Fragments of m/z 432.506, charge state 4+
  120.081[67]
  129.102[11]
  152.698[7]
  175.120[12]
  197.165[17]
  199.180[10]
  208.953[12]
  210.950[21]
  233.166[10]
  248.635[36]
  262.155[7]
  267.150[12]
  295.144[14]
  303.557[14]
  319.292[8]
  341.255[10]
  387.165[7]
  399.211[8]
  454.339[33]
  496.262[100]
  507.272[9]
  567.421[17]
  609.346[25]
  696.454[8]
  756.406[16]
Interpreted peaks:
- y1, 175.120
- y2, 262.155
- y3, 399.211
- y4, 496.262
- y4^2, 248.635
- y5, 609.346
- y6, 756.406
- b3, 341.255
- b4, 454.339
- b5, 567.421
- b6, 696.454
- y8-H2O^2, 507.272
- int(FF-CO), 267.150
- int(FF), 295.144
- imm(F), 120.081
Call: KVLLLEQFFLPHSR
Match probability: 99%
Formula: C83H131N21O19
Monoisotopic mass: 1725.9930 Da
From protein: Peroxisomal sarcosine oxidase (PIPOX, Q29RU9)
Organism: Bos taurus

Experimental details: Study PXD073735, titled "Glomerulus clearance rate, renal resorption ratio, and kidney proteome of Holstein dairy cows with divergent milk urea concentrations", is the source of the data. In terms of species, the sample is from Bos taurus. Experimental condition: strain: German Holstein; material: kidney cortex and medulla; medium: total mixed ration, 15% crude protein. The digest was prepared with trypsin. Instrument for these spectra: Q Exactive HF.